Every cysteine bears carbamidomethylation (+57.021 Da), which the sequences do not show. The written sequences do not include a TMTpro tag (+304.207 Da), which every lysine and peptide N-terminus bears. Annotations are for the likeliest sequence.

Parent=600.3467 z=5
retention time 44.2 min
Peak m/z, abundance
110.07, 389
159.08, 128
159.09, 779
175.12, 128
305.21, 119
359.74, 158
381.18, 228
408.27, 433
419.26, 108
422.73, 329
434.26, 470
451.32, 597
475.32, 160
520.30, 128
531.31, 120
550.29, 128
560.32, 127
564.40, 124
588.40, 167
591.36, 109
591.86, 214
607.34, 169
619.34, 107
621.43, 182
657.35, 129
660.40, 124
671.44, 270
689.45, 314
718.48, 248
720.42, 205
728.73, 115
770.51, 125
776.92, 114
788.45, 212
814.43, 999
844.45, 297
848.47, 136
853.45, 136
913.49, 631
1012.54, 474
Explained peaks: 451.32 [y1+], 564.40 [y2+], 621.43 [y3+], 718.48 [y4+], 359.74 [y4++], 408.27 [y5++], 419.26 [b2+], 660.40 [b4+], 560.32 [b8++], 110.07 [imm H], 305.21 [cleaved tag]
Leading candidate: GGLQQPPHLPAGPHAHSPVPPGIK
Match confidence: probable, 90%
Elemental formula: C125[13C]14H219N35[15N]4O34
Monoisotopic mass: 2996.6958 Da
Intensity explained: 26%
Bond coverage: 8 of 23
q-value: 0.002
Source protein: RNA-binding protein 33 (RBM33, Q96EV2)
Species: Homo sapiens
Likely interfering peptide: VAITVPAPQLGHHR (3+), giving 175.12 [y1+], 475.32 [b2+], 588.40 [b3+], 619.34 [y5+], 689.45 [b4+], 844.45 [y7+], 1012.54 [y9+]

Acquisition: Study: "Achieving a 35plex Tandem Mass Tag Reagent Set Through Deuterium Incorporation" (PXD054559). The sample was sourced from Homo sapiens. Sample conditions: material: cells. The protein sample was treated with trypsin for digestion. The spectra were recorded with HCD fragmentation.